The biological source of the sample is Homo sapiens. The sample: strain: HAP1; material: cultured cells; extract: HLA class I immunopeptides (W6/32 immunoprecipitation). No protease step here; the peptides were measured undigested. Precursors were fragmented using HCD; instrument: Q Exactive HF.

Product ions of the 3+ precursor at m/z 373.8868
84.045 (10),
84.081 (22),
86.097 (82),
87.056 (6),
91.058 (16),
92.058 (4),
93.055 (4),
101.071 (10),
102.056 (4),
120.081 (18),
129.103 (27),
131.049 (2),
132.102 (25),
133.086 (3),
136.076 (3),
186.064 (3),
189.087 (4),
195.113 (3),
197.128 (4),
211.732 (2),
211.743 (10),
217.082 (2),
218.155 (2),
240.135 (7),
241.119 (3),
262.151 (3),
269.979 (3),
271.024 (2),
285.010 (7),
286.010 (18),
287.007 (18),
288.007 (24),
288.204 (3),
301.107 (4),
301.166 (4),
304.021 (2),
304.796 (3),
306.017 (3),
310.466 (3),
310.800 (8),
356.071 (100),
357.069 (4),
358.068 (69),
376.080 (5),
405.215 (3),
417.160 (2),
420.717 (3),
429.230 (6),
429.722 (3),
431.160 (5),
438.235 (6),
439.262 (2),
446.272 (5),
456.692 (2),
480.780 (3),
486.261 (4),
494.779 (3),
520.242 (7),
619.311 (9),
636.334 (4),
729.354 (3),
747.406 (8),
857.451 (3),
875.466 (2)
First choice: KEFDVKQIL
Assignment confidence: 99%
Chemical formula: C52H86N12O15; Calculated monoisotopic mass: 1118.6336 Da; Precursor mass error: +4.5 ppm; Backbone bonds with an ion: 6 of 8; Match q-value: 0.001; Residues whose order the peaks leave open: K1-F3
Fragment assignments: 86.10 immonium L/I, 132.10 y1, 84.08 immonium K-NH3, 120.08 immonium F, 84.05 immonium E-H2O, 101.07 immonium Q, 619.31 b5, 747.41 b6, 240.14 b2-H2O, 520.24 b4, 429.23 b7-H2O 2+, 438.24 b7 2+, 486.26 b8-NH3 2+, 102.06 immonium E, 494.78 b8 2+, 405.22 b3, 429.72 b7-NH3 2+, 241.12 b2-NH3, 857.45 b7-H2O, 875.47 b7